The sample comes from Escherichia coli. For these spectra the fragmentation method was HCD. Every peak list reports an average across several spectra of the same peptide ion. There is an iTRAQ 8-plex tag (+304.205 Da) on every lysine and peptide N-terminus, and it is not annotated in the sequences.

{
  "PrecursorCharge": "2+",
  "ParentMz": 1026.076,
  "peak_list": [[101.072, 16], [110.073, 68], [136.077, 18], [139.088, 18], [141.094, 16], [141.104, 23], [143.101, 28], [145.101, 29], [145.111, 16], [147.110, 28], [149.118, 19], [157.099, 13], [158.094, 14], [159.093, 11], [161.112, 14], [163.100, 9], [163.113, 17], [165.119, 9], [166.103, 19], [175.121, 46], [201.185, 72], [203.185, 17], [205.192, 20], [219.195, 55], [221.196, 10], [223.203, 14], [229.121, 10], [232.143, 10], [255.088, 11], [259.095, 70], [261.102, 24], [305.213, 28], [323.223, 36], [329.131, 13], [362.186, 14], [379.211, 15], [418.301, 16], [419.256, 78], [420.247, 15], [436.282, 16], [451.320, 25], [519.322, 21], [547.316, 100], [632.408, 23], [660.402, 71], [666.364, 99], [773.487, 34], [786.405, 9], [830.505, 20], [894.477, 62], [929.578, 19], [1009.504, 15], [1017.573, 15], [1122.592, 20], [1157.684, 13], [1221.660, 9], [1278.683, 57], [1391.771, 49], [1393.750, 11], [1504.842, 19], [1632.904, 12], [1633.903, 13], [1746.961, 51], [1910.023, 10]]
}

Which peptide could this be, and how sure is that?
NQIIGVLDIDSTVFGR 99%

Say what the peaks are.
547.32 b2
666.36 y6
419.26 b1
660.40 b3
894.48 y8
1278.68 y12
1391.77 y13
175.12 y1
773.49 b4
305.21 intact tag
632.41 a3
519.32 a2
1122.59 y10
830.51 b5
929.58 b6
1504.84 y14
101.07 Imm-Q
1017.57 prec-NH3++
1009.50 y9
379.21 y3
158.09 y1-NH3
362.19 y3-NH3
1157.68 b8
1633.90 y15 isotope
157.10 internal GV
1632.90 y15
232.14 y2
229.12 internal LD
1221.66 y11

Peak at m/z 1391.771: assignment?
m/z 1391.771: y13, the last 13 residues (IGVLDIDSTVFGR), charge 1+.

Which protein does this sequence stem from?
Free methionine-R-sulfoxide reductase (msrC, P76270), residues 116 to 131.